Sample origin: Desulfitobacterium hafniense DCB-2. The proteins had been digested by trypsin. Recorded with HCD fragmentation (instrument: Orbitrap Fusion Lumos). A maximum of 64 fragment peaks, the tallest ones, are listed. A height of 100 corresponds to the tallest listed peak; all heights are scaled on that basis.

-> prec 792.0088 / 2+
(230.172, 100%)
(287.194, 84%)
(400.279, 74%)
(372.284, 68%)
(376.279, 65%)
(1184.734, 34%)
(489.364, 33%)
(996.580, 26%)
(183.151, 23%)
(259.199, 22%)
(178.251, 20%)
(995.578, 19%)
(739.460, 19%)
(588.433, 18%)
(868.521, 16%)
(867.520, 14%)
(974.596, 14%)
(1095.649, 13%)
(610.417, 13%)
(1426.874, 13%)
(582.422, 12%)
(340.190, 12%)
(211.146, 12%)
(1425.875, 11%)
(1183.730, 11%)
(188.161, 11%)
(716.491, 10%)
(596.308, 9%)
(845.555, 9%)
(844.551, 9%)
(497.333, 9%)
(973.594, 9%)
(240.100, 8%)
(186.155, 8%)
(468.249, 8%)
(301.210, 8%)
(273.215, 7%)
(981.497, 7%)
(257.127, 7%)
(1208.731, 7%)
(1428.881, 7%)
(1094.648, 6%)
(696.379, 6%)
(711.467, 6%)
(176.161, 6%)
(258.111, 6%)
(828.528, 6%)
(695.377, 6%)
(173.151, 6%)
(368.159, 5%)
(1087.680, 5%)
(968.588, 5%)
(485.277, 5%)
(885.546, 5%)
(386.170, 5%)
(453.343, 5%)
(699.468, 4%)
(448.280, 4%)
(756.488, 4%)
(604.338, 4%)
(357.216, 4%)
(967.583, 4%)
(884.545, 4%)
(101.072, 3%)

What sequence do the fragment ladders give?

The precursor is at m/z 792.0088, its charge is 2+, and its neutral mass is 1582.003 Da.

y-ion series, C-terminus onward, starting at 19.018 (water plus a proton):
y1 376.279: +357.261 = K(+229.16)
y2 489.364: +113.085 = L/I
y3 588.433: +99.069 = V
y4 716.491: +128.058 = Q
y5 844.551: +128.060 = Q
y6 973.594: +129.043 = E
y8 1183.730: +210.136 = a gap that fits L/I + P (order open)
From the end of the y ladder to the whole peptide (MH+): 399.28 = a gap that fits A + V, or G + L/I, after taking off the terminal +229.16 (order open)

Reading the b ions from the N-terminus, with a proton (1.007) as the start:
b1 287.194: +286.187 = G with the terminal +229.16
b2 400.279: +113.085 = L/I
b3 497.333: +97.054 = P
b4 610.417: +113.084 = L/I
b5 739.460: +129.043 = E
b6 867.520: +128.060 = Q
b7 995.578: +128.058 = Q
b8 1094.648: +99.070 = V
Gap between the last b ion and the whole peptide (MH+, less water): 470.35 = a gap that fits K(+229.16) + L/I (order open)

The assignment is [TMT6plex]-GLPIEQQVIK[TMT6plex], and calculation gives its mass as 1581.986 Da. Telling L from I takes more than these masses.

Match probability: 0.99
Ion assignments: 101.072 immonium Q, 183.151 int. LP-CO, 211.146 int. LP, 230.172 tag ion, 240.100 int. EQ-H2O, 257.127 int. QQ, 258.111 int. EQ, 259.199 a1, 287.194 b1, 340.190 int. PIE, 368.159 int. EQQ-H2O, 372.284 a2, 376.279 y1, 386.170 int. EQQ, 400.279 b2, 468.249 int. PIEQ, 489.364 y2, 497.333 b3, 582.422 a4, 588.433 y3, 596.308 int. PIEQQ, 610.417 b4, 695.377 int. PIEQQV, 699.468 y4-NH3, 711.467 a5, 716.491 y4, 739.460 b5, 844.551 y5, 845.555 y5+i, 867.520 b6, 868.521 b6+i, 967.583 a7, 973.594 y6, 995.578 b7, 1094.648 b8, 1183.730 y8